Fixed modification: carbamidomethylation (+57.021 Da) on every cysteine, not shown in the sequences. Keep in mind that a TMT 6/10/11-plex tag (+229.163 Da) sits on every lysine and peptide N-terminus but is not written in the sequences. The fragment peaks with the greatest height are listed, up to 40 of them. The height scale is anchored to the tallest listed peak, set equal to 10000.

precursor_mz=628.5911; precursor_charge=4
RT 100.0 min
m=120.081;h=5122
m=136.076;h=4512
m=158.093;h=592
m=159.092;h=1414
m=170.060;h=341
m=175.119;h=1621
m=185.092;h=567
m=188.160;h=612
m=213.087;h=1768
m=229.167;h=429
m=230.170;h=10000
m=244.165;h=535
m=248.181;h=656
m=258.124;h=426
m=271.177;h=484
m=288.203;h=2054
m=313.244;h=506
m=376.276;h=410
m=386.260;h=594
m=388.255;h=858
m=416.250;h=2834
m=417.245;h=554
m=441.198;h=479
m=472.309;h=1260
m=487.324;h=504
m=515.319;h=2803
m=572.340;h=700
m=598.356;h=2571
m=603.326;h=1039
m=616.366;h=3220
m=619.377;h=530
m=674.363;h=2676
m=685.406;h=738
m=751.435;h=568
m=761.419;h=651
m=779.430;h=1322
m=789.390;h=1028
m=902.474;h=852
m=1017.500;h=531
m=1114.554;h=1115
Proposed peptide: WVTYFNKPDIDAWELR, 99%
Elemental formula: C114[13C]8H177N25[15N]2O30
Mass error: -0.4 ppm
Bond coverage: 13 of 15
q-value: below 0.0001
Protein: Cytochrome c oxidase subunit 5A, mitochondrial (Cox5a, P12787)
Location: 52-67
Measured neutral mass: 2510.335 Da
Residues whose order the peaks leave open: F5-K7
Marked peaks: 120.08: imm F, 136.08: imm Y, 158.09: y1-NH3, 159.09: imm W, 175.12: y1, 185.09: int. PD-CO, 213.09: int. PD, 230.17: cleaved tag, 258.12: int. AW, 271.18: y2-NH3, 288.20: y2, 388.26: a1, 416.25: b1, 417.25: y3, 441.20: int. PDID, 472.31: int. NK, 487.32: a2, 515.32: b2, 598.36: b3-H2O, 603.33: y4, 616.37: b3, 619.38: int. FNK, 674.36: y5, 751.44: a4, 761.42: b4-H2O, 779.43: b4, 789.39: y6, 902.47: y7, 1017.50: y8, 1114.55: y9

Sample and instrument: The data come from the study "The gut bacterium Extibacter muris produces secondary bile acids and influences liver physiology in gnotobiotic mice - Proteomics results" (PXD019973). Species sampled: Mus musculus. Experimental condition: material: liver. Enzymatic digestion was performed using trypsin. Source instrument: Q Exactive HF.